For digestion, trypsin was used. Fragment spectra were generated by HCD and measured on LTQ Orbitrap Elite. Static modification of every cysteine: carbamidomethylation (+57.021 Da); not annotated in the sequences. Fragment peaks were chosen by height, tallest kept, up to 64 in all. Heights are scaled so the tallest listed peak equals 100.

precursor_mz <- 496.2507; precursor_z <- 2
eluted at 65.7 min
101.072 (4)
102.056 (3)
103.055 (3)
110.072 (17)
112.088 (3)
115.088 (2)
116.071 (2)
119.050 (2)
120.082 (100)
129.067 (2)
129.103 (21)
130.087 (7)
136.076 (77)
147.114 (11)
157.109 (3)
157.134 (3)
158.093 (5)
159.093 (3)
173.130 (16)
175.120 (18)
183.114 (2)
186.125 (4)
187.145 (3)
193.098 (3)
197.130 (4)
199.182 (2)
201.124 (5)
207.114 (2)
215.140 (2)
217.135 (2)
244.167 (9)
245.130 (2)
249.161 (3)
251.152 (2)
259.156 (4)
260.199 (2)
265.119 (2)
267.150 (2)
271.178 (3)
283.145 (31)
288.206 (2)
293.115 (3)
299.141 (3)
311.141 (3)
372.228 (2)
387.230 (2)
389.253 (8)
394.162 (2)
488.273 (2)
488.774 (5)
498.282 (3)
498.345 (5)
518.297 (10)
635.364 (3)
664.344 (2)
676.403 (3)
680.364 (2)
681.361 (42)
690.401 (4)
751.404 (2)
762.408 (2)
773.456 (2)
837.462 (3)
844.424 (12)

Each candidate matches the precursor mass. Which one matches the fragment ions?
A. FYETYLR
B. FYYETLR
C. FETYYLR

Option B. b and y ion matches: 5 for A, 7 for B and 3 for C.

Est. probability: 99%
Peak assignments: 102.056: Imm-E | 112.088: Imm-R-NH3 | 120.082: Imm-F | 136.076: Imm-Y | 157.109: y1-H2O+ | 158.093: y1-NH3+ | 175.120: y1+ | 187.145: internal TL-CO | 197.130: internal TL-H2O | 215.140: internal TL | 265.119: internal YE-CO | 271.178: y2-NH3+ | 283.145: a2+ | 288.206: y2+ | 293.115: internal YE | 311.141: b2+ | 372.228: y3-NH3+ | 389.253: y3+ | 394.162: internal YET | 518.297: y4+ | 681.361: y5+ | 844.424: y6+